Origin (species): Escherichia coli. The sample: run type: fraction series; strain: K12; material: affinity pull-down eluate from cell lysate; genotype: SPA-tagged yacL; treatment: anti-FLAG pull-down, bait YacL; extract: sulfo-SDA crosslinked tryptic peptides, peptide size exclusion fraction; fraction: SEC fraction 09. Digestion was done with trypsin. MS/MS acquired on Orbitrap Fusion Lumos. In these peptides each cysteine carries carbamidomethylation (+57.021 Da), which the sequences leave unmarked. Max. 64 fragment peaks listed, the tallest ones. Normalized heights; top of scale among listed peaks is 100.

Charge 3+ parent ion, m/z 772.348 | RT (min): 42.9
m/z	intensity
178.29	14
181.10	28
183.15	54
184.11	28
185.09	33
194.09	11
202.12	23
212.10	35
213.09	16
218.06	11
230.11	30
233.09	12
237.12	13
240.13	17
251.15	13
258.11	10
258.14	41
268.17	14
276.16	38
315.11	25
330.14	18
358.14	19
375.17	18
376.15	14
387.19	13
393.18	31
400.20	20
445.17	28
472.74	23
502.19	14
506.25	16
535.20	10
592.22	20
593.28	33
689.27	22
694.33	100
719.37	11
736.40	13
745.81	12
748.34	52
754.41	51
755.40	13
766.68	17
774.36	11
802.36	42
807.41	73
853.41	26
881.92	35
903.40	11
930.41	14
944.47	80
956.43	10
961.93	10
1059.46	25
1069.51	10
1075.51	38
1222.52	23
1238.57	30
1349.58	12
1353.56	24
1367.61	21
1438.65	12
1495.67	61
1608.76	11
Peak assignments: y2 at 276.16, y4 at 506.25, y5 at 593.28, y6 at 694.33, y7 at 807.41, y8 at 944.47, y8++ at 472.74, y9 at 1075.51, y10 at 1238.57, y11 at 1367.61, y12 at 1438.65, y13 at 1495.67, y13++ at 748.34, y14 at 1608.76, y15++ at 853.41, y16++ at 881.92, y17++ at 961.93, b2 at 230.11, b3 at 393.18, y2-H2O at 258.14, y3-H2O at 387.19, b2-H2O at 212.10, b2-NH3 at 213.09, b3-H2O at 375.17, b3-NH3 at 376.15, b4-H2O at 535.20, b5-H2O at 592.22, b6-H2O at 689.27, b7-H2O at 802.36, b9-H2O at 930.41, b10-H2O at 1059.46, b11-H2O at 1222.52, b12-H2O at 1353.56, b13-H2O++ at 745.81, a2 at 202.12, prec-NH3+++ at 766.68, int(CG) at 218.06, int(HI) at 251.15, int(GAE) at 258.11, int(GPI) at 268.17, int(CGP) at 315.11
Ranking:
* QTYCGPIGAEYMHITSTEEK 0.99
PTMs: only the fixed ones
Share of listed intensity explained: 72%
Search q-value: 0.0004
Residues whose order the peaks leave open: Q1-T2, T17-E18, E19-K20